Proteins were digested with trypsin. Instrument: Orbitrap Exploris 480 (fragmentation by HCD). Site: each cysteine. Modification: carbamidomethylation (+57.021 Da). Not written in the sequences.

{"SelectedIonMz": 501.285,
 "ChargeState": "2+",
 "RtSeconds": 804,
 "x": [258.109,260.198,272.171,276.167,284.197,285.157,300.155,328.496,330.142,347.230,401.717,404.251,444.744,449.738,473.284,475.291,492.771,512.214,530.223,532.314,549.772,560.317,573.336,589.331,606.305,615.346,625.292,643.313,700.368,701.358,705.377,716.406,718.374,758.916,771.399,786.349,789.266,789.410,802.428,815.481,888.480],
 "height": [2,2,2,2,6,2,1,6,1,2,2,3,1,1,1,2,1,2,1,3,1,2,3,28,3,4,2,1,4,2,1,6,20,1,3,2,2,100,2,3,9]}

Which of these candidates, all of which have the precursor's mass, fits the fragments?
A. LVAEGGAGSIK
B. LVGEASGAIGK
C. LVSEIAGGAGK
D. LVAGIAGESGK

Candidate A: LVAEGGAGSIK.

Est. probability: 99%
Ion assignments:
789.41	y9
589.33	y7
718.37	y8
888.48	y10
284.20	b3
700.37	y8-H2O
771.40	y9-H2O
532.31	y6
404.25	y4
475.29	y5
258.11	int. AEG
260.20	y2
347.23	y3
444.74	y10^2
492.77	precursor-NH3^2
300.16	int. VAE